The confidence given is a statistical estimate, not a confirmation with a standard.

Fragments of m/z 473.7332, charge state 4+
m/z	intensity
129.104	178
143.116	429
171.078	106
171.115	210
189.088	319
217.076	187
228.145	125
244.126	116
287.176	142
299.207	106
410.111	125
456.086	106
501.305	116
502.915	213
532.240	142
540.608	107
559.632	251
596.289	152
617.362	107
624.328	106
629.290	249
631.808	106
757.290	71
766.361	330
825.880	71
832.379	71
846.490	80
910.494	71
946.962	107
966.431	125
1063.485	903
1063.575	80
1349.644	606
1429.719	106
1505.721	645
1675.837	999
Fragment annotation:
* 1675.837 = y15
* 1063.485 = y8
* 1505.721 = y13
* 1349.644 = y11
* 189.088 = a2
* 629.290 = y4
* 596.289 = y9^2+
* 532.240 = y8^2+
* 966.431 = y7
* 631.808 = y10^2+
Proposed peptide: SEGIGVSAKPAEHC(cam)FFR
Probability correct: 99%
Modified residues: carbamidomethylation on C14 | Elemental formula: C83H126N24O25S | Error: -0.5 ppm | Cleavages seen: 8 of 16 | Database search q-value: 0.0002 | Taxon: Fasciola hepatica | Observed mass: 1890.904 Da

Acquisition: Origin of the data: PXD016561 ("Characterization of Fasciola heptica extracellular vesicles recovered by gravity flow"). Species of origin: Fasciola hepatica. Extracellular vesicles from 5 h adult worm excretory-secretory culture, concentrated by gravity flow dialysis (1000 kDa) and 0.2 µm filtered; in-solution trypsin digestion, C18 stage tip, nanoLC-ESI-MS/MS on Orbitrap Fusion, Mascot/Scaffold search. Conditions of this sample: material: extracellular vesicles from excretory-secretory products; time: adult stage, 5 h culture; extract: gravity flow dialysis isolation. Enzymatic digestion was performed using trypsin.